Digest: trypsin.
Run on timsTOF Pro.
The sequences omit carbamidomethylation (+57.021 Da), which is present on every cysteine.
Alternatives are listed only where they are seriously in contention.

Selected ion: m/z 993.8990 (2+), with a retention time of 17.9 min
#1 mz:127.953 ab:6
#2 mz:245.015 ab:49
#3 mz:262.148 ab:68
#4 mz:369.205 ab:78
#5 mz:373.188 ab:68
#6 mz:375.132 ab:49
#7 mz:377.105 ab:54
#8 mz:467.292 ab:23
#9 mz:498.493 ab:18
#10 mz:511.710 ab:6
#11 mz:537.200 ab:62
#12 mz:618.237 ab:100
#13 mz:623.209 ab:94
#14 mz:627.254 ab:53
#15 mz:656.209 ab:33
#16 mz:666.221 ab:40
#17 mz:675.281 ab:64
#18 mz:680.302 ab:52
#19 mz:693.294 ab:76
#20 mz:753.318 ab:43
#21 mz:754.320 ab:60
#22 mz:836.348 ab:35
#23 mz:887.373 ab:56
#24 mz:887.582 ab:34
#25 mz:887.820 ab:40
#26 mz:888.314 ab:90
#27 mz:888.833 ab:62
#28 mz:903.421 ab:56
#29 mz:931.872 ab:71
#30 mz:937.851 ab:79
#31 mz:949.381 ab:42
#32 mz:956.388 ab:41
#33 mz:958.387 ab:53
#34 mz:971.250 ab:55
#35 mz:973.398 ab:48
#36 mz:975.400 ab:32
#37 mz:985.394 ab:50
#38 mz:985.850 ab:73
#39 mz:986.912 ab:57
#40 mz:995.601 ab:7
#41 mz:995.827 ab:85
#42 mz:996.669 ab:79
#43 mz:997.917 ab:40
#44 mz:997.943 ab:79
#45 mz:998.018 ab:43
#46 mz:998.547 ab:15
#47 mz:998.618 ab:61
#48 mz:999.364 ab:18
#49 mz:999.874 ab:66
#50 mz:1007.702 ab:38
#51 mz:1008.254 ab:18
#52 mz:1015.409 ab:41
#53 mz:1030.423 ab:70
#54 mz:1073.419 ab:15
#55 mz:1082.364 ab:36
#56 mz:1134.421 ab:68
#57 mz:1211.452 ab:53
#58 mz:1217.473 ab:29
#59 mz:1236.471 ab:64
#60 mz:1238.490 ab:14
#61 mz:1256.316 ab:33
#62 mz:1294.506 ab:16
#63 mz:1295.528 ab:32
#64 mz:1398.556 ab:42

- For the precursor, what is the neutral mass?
  1985.783 Da [(m/z − 1.00728) × 2].

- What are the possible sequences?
  LVCSEYTCSGHGVCDSR, high

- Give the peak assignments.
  [(618.237, "y11^2+"), (693.294, "y6"), (262.148, "y2"), (1134.421, "y10"), (373.188, "b3"), (675.281, "y6-18"), (537.200, "y4"), (887.373, "y8"), (377.105, "int. CSE"), (985.394, "precursor-17^2+"), (375.132, "int. VCD"), (1398.556, "y12"), (956.388, "y9-18"), (887.820, "y15^2+"), (1217.473, "y11-18"), (1294.506, "b11")]

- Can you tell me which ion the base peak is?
  The signal at m/z 618.237 corresponds to y11^2+, namely the last 11 residues (TCSGHGVCDSR), charge 2+.

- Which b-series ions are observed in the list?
  b3 and b11.